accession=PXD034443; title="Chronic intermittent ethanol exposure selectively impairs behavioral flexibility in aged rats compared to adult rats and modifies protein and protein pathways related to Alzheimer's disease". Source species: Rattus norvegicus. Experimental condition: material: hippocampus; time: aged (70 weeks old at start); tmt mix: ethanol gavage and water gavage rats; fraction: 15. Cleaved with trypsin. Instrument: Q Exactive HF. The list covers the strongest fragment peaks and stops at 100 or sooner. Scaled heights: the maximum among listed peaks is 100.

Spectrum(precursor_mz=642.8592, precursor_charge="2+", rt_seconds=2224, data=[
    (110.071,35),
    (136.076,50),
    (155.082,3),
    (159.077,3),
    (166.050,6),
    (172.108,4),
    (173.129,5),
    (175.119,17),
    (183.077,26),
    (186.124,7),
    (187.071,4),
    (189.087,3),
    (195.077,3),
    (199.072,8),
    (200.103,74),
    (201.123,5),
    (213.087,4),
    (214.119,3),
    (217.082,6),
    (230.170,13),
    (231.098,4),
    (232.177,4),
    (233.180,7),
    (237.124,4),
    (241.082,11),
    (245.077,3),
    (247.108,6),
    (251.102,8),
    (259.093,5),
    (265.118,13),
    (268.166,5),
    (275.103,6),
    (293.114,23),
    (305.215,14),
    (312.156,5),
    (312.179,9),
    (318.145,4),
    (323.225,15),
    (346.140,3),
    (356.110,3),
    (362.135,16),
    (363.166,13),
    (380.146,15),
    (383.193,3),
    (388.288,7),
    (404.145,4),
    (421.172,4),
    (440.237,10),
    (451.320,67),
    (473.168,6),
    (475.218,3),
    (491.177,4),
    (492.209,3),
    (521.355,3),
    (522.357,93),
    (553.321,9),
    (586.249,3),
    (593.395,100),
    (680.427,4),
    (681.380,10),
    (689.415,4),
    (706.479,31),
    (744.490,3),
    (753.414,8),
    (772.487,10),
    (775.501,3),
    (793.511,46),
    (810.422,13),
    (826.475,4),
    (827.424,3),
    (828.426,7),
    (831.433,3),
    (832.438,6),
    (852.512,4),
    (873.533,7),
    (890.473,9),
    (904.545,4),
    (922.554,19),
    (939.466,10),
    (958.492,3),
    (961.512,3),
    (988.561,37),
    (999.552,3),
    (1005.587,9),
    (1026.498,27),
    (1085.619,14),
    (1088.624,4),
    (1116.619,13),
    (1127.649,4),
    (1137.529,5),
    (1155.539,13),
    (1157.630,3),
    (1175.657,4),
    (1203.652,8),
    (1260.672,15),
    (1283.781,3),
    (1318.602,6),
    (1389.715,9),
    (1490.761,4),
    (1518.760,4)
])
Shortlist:
1. AQYESLAAK[TMTpro], 99%
Mods: a TMTpro tag on K9
Precursor error: -0.6 ppm
Share of listed intensity explained: 56%
Species: Rattus norvegicus
Neutral mass: 1283.704 Da
Order taken from the database: A1-Q2
Peak identities:
ion	m/z
Y immonium	136.076
a(2)	172.108
internal SL-28	173.129
b(2)-17	183.077
internal ES-28	189.087
internal ES-18	199.072
b(2)	200.103
internal SL	201.123
internal ES	217.082
internal YE-28	265.118
internal YE-18	275.103
internal YE	293.114
whole tag	305.215
b(3)-17	346.140
internal YES-18	362.135
b(3)	363.166
internal YES	380.146
internal QYE	421.172
y(1)	451.320
b(4)	492.209
y(2)	522.357
y(3)	593.395
y(4)	706.479
y(5)-18	775.501
y(5)	793.511
y(6)-18	904.545
y(6)	922.554
y(7)	1085.619